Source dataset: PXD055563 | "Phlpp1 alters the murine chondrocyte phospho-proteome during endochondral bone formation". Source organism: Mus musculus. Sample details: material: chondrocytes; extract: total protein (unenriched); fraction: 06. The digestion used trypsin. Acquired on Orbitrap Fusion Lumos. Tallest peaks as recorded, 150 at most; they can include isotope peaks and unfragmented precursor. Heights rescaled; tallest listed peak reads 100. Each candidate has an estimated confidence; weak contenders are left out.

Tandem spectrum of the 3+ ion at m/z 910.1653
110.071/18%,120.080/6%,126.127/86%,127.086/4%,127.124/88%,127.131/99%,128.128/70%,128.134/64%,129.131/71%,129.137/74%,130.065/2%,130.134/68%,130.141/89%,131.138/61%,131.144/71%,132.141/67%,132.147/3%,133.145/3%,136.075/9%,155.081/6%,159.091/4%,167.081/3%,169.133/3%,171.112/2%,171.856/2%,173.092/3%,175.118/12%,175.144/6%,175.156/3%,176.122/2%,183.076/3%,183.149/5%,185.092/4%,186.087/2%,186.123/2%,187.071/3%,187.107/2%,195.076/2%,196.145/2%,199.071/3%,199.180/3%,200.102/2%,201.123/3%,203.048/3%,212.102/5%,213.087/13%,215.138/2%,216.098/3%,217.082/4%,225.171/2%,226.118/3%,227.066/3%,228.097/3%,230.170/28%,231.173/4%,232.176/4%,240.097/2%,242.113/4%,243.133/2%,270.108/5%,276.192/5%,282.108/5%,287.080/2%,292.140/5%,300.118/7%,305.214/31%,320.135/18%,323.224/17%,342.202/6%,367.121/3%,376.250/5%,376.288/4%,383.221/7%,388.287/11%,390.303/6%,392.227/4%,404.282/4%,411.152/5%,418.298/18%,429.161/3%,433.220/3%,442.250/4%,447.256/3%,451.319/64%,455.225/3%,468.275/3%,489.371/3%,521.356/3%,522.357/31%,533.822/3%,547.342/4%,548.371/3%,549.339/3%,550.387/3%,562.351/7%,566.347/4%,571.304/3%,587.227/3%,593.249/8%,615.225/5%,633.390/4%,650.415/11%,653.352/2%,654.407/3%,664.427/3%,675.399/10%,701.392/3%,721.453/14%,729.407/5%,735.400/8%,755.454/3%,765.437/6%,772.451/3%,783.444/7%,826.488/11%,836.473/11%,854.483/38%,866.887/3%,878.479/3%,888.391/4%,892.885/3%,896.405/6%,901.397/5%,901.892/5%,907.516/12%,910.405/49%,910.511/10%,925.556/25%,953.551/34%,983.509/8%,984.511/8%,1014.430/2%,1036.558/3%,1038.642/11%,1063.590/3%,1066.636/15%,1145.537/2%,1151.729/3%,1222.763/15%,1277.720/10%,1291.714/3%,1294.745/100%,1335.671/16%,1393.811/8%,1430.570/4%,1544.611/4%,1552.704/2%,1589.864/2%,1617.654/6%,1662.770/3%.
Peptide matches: {"RLVGQGATAVLLDVPDSEGEAQAK(tmtpro)": "confident, 99%"}
Molecular formula: C111[13C]7H199N31[15N]2O40
Precursor error: +0.5 ppm
Matched intensity: 74%
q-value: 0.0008
Precursor neutral mass: 2727.474 Da
Stretches of unproven order: R1-T8, L12-D13, P15-S17, G19-E20
Annotated peaks: 451.32 is y1 +K(tmtpro), 522.36 is y2 +A, 650.42 is y3 +Q, 721.45 is y4 +A, 907.52 is y6 +GE, 1036.56 is y7 +E, 1335.67 is y10 +PDS, 783.44 is b8, 392.23 is b8^2, 854.48 is b9 +A, 953.55 is b10 +V, 1066.64 is b11 +L, 533.82 is b11^2, 1294.75 is b13 +LD, 1393.81 is b14 +V, 633.39 is y3-NH3, 765.44 is b8-H2O, 383.22 is b8-H2O^2, 836.47 is b9-H2O, 468.28 is b10-H2O^2, 1277.72 is b13-NH3, 755.45 is a8, 826.49 is a9, 925.56 is a10, 1038.64 is a11, 155.08 is internal-AT-H2O, 171.11 is internal-AV, 173.09 is internal-AT, 185.09 is internal-PD-CO, 186.09 is internal-GQ, 187.07 is internal-EG, 199.07 is internal-SE-H2O, 200.10 is internal-AQ, 213.09 is internal-PD, 217.08 is internal-SE, 282.11 is internal-PDS-H2O, 300.12 is internal-PDS, 342.20 is internal-LLD, 429.16 is internal-PDSE, 615.23 is internal-PDSEGE, 305.21 is whole tag, 126.13 is tag reporter, 127.12 is tag reporter, 127.13 is tag reporter, 128.13 is tag reporter, 128.13 is tag reporter, 129.13 is tag reporter, 129.14 is tag reporter, 130.13 is tag reporter, 130.14 is tag reporter, 131.14 is tag reporter, 131.14 is tag reporter, 132.14 is tag reporter, 132.15 is tag reporter, 133.15 is tag reporter